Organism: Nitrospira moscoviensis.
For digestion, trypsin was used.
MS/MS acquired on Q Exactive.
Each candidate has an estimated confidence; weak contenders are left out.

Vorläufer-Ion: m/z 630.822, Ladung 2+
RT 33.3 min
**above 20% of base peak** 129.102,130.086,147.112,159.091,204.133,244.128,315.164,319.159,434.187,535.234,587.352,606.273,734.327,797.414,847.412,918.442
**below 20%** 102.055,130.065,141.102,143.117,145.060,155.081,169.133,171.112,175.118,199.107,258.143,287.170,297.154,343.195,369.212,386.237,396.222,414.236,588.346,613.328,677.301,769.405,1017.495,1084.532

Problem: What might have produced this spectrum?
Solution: SGVVALGAATDDGK - 0.99

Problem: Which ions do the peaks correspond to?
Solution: 244.128 = b3, 734.327 = y8, 129.102 = y1-H2O, 147.112 = y1, 535.234 = y5, 847.412 = y9, 204.133 = y2, 918.442 = y10, 130.086 = y1-NH3, 319.159 = y3, 606.273 = y6, 434.187 = y4, 386.237 = a5, 414.236 = b5, 343.195 = b4, 171.112 = int. VA, 396.222 = b5-H2O, 143.117 = int. VA-CO, 677.301 = y7, 145.060 = b2